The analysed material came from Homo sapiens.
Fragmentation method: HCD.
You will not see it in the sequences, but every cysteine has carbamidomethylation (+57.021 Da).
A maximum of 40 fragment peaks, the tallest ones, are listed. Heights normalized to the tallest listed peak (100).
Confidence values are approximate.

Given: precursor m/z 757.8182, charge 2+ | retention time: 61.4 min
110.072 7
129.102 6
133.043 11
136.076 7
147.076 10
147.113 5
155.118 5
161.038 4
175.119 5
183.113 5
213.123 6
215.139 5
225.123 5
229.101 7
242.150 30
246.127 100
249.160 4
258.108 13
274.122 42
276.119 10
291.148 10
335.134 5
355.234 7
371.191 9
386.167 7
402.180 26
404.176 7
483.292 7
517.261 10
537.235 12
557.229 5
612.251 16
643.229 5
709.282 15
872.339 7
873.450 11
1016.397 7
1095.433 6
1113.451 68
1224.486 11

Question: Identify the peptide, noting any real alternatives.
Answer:
1. CIQPGSYGDTCEK (confidence 0.99)

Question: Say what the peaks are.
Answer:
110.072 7 unassigned
129.102 6 y1-H2O
133.043 11 a1
136.076 7 imm. Y
147.076 10 unassigned
147.113 5 y1
155.118 5 unassigned
161.038 4 unassigned
175.119 5 unassigned
183.113 5 unassigned
213.123 6 unassigned
215.139 5 unassigned
225.123 5 unassigned
229.101 7 unassigned
242.150 30 internal-IQ
246.127 100 a2
249.160 4 unassigned
258.108 13 unassigned
274.122 42 b2
276.119 10 unassigned
291.148 10 unassigned
335.134 5 unassigned
355.234 7 unassigned
371.191 9 unassigned
386.167 7 unassigned
402.180 26 b3
404.176 7 unassigned
483.292 7 unassigned
517.261 10 unassigned
537.235 12 y4
557.229 5 y10++
612.251 16 y11-H2O++
643.229 5 unassigned
709.282 15 y6
872.339 7 y7
873.450 11 unassigned
1016.397 7 y9
1095.433 6 y10-H2O
1113.451 68 y10
1224.486 11 y11-NH3

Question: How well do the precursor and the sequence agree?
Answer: The theoretical value, m/z 757.8161, yields a relative error of +2.7 ppm.

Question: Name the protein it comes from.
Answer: Integrin beta-3 (ITGB3, P05106), residues 614 to 626.

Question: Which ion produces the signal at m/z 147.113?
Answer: mz=147.113; ion=y1; description=the last residue (K), charge 1+